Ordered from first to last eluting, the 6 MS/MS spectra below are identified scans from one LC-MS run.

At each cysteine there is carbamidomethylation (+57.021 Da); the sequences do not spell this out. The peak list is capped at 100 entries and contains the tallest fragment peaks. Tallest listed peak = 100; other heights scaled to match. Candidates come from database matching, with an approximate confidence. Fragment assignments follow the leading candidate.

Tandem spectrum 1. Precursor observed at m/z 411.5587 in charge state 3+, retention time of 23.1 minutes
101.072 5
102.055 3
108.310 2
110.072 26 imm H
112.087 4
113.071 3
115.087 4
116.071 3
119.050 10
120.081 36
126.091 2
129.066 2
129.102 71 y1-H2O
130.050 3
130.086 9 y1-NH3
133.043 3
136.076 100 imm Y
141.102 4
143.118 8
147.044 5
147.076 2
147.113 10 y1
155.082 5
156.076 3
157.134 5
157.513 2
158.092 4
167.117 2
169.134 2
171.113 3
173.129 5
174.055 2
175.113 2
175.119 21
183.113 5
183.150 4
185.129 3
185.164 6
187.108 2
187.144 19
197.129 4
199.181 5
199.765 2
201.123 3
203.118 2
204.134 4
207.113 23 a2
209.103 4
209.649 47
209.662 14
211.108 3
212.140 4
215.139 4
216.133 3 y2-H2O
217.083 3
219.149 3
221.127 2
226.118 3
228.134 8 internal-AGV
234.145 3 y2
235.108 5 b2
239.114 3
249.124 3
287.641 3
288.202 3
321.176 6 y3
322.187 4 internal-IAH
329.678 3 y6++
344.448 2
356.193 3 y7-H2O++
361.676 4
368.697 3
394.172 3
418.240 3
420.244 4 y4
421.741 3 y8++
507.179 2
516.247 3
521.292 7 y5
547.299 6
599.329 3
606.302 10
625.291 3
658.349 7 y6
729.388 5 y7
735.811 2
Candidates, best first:
1) YAGVIAHTVSSK (0.99)
Theoretical neutral mass: 1231.6561 Da | Measured neutral mass: 1231.654 Da

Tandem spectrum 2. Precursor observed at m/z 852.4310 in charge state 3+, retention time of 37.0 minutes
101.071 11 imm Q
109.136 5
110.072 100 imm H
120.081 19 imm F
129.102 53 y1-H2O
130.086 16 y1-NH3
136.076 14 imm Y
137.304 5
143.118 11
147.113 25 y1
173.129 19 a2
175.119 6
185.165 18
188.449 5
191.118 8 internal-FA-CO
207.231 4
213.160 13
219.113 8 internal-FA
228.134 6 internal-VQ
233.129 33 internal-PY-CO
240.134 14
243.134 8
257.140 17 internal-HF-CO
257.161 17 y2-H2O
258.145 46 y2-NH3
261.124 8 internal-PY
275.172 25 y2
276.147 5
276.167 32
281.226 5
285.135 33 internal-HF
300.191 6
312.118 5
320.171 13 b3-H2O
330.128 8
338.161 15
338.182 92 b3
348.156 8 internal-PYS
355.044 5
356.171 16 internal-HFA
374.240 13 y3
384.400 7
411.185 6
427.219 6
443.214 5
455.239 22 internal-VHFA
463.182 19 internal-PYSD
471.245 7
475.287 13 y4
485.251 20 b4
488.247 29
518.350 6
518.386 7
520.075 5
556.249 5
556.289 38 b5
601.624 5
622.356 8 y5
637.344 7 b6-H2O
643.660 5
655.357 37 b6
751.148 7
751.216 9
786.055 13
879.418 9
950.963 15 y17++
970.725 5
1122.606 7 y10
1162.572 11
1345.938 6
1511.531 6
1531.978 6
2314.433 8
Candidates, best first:
1) TVHFAVPYSDSTQGSEKVFTVQK (0.90)
Theoretical neutral mass: 2554.2704 Da | Measured neutral mass: 2554.271 Da

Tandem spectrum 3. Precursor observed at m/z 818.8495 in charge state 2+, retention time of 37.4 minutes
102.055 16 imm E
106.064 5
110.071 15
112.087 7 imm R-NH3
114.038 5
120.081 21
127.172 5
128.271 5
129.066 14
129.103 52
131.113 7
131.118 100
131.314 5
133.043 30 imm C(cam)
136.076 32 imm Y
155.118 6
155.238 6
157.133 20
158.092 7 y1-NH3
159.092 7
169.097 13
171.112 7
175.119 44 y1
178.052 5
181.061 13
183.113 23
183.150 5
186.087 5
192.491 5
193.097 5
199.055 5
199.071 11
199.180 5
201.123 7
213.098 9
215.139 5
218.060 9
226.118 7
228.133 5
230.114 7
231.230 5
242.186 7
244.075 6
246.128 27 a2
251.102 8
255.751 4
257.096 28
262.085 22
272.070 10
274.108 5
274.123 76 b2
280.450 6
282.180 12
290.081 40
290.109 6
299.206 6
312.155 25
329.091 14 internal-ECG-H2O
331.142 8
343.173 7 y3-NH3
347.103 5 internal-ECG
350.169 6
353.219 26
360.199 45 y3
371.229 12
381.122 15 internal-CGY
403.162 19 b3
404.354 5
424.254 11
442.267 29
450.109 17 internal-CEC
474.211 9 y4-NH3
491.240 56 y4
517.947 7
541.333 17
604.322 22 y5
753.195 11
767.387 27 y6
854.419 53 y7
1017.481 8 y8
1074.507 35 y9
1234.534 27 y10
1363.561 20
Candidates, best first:
1) LCECGYSYIMGQR (0.99)
Theoretical neutral mass: 1635.6844 Da | Measured neutral mass: 1635.684 Da

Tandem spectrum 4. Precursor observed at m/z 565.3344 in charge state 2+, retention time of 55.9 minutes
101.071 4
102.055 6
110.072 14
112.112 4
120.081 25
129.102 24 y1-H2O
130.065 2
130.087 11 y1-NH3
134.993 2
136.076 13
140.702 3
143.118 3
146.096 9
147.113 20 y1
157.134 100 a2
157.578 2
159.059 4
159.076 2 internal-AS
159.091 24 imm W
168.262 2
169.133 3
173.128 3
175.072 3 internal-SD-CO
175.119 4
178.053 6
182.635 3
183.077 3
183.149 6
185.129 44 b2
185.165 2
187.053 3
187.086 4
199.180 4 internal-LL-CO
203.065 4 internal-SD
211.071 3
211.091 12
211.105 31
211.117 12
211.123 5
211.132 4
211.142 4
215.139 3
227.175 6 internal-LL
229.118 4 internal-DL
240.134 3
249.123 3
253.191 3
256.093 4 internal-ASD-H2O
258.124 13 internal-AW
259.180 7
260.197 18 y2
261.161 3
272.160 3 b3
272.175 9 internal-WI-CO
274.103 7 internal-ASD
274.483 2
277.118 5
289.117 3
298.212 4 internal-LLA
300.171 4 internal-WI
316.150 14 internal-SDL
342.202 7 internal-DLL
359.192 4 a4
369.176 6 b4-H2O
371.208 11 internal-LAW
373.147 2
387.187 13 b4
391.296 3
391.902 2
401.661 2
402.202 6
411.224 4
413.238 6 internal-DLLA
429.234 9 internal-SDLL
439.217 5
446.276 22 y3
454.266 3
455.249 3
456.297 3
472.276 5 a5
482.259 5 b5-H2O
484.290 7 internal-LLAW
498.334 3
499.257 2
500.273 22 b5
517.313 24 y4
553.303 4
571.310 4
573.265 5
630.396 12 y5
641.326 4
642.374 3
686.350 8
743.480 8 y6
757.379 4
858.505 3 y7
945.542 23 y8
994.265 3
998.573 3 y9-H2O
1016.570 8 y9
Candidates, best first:
1) LASDLLAWIK (0.99)
Theoretical neutral mass: 1128.6543 Da | Measured neutral mass: 1128.654 Da

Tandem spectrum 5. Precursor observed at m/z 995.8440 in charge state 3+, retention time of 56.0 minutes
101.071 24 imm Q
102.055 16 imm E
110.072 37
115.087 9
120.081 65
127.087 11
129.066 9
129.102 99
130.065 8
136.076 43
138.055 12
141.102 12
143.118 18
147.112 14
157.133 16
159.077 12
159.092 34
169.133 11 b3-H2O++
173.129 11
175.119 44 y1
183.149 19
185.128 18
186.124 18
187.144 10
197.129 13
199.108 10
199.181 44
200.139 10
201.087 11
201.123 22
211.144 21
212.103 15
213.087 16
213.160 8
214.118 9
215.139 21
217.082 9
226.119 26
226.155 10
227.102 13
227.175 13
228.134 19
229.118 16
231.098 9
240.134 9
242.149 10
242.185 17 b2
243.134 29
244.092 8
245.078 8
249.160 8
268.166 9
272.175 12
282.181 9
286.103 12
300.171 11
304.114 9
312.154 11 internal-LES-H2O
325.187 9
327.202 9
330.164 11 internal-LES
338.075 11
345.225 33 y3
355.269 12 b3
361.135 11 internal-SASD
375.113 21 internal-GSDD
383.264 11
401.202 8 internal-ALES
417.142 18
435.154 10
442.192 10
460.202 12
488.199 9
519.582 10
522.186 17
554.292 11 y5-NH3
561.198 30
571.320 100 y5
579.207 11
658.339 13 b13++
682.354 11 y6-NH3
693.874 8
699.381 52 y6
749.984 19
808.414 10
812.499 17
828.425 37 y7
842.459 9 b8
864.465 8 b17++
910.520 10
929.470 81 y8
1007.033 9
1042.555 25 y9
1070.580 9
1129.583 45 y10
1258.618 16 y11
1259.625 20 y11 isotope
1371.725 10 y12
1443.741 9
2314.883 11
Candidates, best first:
1) LKLIGSDDISASDVEALESLTEQPEGLR (0.99)
Theoretical neutral mass: 2984.5190 Da | Protein: VWFD domain-containing protein (BOX15_Mlig008746g5, A0A267G4B8) | Residues: 369-396 | Measured neutral mass: 2984.510 Da

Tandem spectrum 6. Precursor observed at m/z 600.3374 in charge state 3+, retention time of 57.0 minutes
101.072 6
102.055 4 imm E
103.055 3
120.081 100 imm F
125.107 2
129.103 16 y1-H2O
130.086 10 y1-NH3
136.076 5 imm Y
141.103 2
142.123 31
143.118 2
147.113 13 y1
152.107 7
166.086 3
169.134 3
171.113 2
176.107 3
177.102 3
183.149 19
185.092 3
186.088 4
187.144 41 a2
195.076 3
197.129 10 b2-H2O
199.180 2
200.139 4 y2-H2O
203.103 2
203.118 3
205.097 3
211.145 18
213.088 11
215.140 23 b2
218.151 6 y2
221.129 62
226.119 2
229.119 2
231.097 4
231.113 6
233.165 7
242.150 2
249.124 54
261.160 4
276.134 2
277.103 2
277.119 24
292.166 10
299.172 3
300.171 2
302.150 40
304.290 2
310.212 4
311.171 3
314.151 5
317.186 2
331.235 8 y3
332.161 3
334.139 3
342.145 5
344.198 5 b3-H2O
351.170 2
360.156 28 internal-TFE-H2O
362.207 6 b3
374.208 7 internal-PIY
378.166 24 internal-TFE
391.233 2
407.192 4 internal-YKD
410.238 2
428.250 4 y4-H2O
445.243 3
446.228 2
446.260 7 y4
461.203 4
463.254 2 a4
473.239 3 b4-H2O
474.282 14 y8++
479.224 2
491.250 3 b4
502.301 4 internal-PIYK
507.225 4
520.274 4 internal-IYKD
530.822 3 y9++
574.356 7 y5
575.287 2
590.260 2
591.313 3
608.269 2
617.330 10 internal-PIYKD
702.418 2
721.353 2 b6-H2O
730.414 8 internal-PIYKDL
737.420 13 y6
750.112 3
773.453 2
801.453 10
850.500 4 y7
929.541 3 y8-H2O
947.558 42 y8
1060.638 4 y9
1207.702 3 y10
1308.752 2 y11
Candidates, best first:
1) ITFETFLPIYKDLAK (0.99)
Theoretical neutral mass: 1797.9917 Da | Measured neutral mass: 1797.990 Da

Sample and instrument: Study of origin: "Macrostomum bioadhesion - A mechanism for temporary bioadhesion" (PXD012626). The sample is from Macrostomum lignano. Conditions of this sample: strain: DV1. Cleavage enzyme: trypsin. Instrument and fragmentation method: Q Exactive, HCD.